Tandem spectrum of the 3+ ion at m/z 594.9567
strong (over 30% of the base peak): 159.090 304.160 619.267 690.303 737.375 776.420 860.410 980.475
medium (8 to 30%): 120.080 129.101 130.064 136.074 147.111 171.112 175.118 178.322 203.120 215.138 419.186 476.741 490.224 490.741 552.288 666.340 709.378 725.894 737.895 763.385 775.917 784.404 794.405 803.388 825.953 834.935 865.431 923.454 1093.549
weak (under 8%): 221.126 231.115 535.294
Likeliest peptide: GVGHALMAWGLAEADER (0.99)
Formula: C77H119N23O24S | Monoisotopic mass: 1781.8519 Da | Precursor error: -2.0 ppm | Explained intensity: 60% | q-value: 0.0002 | Neutral mass: 1781.848 Da
What each peak is: y1 175.118; y2 304.160; y3 419.186; y4 490.224; y5 619.267; y6 690.303; y7 803.388; y8 860.410; b6 535.294; b7 666.340; b8 737.375; b9 923.454; b10 980.475; b10 2+ 490.741; b11 1093.549; a2 129.101; a8 709.378; GL internal 171.112; imm(W) 159.090

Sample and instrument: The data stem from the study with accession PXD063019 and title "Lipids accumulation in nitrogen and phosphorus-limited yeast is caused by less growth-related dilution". Species listed for the study: Yarrowia lipolytica and Rhodotorula toruloides. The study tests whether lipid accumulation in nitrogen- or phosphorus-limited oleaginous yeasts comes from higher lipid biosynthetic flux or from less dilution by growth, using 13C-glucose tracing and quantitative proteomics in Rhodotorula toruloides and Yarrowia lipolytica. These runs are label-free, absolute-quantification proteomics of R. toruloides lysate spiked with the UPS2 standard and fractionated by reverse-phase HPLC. Proteins were proteolysed with trypsin. The data were collected using HCD fragmentation.